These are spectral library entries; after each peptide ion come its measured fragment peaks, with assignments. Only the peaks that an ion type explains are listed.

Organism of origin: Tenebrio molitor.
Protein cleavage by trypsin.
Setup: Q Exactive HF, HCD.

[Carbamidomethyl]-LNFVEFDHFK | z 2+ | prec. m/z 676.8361
[110.072:23] [imm. H],
[120.081:44] [imm. F],
[129.102:85] [y1-18],
[130.087:16] [y1-17],
[143.118:100] [a1],
[147.113:32] [y1],
[285.158:33] [b2],
[431.241:16] [y3],
[432.227:11] [b3],
[822.377:17] [y6],
[903.437:10] [y7-18],
[921.442:15] [y7],
[1068.516:16] [y8],
[1182.552:11] [y9]
Chance of being right: 85%

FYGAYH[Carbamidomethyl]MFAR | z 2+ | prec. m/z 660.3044
[110.071:15] [imm. H],
[120.081:100] [imm. F],
[136.076:92] [imm. Y],
[175.119:38] [y1],
[283.144:69] [a2],
[292.128:10] [internal YGA],
[311.138:15] [b2],
[359.676:25] [y5^2+],
[368.160:31] [b3],
[393.223:14] [y3],
[441.207:16] [y6^2+],
[476.727:9] [y7^2+],
[486.207:8] [internal GAYH[Carbamidomethyl]],
[505.236:39] [y8^2+],
[524.265:37] [y4],
[586.768:32] [y9^2+],
[718.345:44] [y5],
[881.406:33] [y6],
[952.441:13] [y7],
[992.436:8] [y8-17],
[1009.466:88] [y8],
[1172.527:15] [y9]
Chance of being right: 90%